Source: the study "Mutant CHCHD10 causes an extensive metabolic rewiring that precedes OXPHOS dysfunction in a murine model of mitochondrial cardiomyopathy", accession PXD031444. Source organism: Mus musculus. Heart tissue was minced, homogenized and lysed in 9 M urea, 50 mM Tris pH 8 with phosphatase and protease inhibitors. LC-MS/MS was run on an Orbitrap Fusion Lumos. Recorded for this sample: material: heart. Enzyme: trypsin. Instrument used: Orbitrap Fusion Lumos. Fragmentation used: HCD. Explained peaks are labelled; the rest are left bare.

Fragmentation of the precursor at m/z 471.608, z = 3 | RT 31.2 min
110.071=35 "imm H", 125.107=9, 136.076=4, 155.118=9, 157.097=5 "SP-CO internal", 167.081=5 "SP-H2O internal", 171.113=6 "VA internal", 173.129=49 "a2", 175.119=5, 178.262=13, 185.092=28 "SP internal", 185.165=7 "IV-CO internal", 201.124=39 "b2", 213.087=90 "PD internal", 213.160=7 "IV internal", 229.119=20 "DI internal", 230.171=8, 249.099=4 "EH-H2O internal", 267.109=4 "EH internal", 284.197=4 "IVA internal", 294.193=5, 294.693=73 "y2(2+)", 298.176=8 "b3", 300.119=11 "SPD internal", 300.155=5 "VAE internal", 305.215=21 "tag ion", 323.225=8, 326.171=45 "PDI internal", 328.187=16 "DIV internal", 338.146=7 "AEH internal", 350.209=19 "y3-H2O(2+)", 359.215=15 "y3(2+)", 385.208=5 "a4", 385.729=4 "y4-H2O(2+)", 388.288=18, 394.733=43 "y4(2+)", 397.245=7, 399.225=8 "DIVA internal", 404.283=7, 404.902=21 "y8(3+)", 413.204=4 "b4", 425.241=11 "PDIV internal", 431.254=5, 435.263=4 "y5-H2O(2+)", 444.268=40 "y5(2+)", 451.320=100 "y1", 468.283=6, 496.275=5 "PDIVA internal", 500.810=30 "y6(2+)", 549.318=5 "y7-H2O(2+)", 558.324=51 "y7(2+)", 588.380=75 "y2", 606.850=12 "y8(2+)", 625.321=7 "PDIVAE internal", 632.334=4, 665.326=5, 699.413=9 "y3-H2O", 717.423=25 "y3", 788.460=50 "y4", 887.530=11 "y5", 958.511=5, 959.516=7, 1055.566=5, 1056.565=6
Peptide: LSPDIVAEHK(+304.21), probability 99%
Monoisotopic mass: 1411.7996 Da | Matched intensity: 89% | Cleavages seen: 8 of 9 | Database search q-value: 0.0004 | Protein's organism: Mus musculus | Observed mass: 1411.802 Da